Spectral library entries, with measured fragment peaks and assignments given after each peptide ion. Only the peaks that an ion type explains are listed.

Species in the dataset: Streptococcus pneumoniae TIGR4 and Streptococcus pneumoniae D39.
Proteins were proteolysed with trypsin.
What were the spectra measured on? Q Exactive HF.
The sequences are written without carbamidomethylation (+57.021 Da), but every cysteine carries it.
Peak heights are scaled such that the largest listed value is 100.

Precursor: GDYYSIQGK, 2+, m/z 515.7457
86.096 12 Imm-L/I
101.070 7 Imm-Q
129.101 6 y1-H2O
136.076 100 Imm-Y
173.054 6 b2
201.120 4 internal-SI
204.135 11 y2
251.102 6 internal-YS
315.165 13 y3-NH3
332.189 11 y3
532.308 22 y5
695.364 10 y6
Posterior probability: 99%

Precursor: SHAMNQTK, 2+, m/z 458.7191
74.060 11 Imm-T
129.103 100 y1-H2O
130.086 21 y1-NH3
147.113 25 y1
197.102 23 a2
248.161 14 y2
296.133 36 b3
415.200 19 y7++
692.337 18 y6
Posterior probability: 98%

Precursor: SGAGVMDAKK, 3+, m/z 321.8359
72.081 100 Imm-V
84.082 73 Imm-K-NH3
104.052 44 Imm-M
117.066 56 a2
145.060 59 b2
147.113 33 y1
157.096 19 internal-GV
173.628 17 y3++
200.137 33 internal-AK
275.205 16 y2
315.165 22 internal-DAK
346.244 22 y3
461.275 36 y4
592.302 49 y5
Posterior probability: 99%